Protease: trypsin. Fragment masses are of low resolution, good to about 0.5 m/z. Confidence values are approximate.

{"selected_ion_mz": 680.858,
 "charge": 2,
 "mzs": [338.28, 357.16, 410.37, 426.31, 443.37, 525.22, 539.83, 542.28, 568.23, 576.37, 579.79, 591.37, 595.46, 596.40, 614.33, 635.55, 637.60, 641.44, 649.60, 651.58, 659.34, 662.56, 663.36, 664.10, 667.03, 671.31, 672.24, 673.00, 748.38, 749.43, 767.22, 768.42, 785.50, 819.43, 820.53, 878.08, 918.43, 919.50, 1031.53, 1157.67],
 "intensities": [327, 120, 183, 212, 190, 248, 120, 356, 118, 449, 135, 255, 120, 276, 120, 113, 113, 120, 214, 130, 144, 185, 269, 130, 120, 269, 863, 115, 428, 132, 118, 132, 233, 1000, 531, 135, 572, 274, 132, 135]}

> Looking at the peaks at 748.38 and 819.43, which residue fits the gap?
The gap is 71.05, which matches alanine (A), residue mass 71.04.

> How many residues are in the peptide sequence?
Length: 15 residues.

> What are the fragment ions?
y6 at 576.37, y8 +AT at 748.38, y9 +A at 819.43, y9²⁺ at 410.37, y10 +V at 918.43, y11 +L at 1031.53, y14²⁺ +GAN at 637.60, b5 at 443.37, b6 +V at 542.28, b9 +AAT at 785.50, b13 at 1157.67, y7-H2O at 659.34, b5-NH3 at 426.31, b6-NH3 at 525.22, b7-H2O at 595.46, b7-NH3 at 596.40, b9-NH3 at 768.42, precursor-H2O²⁺ at 672.24, y8 M+1 at 749.43, y9 M+1 at 820.53, y10 M+1 at 919.50

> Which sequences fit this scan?
SGANLVAATGTDVGK
ID confidence: 99%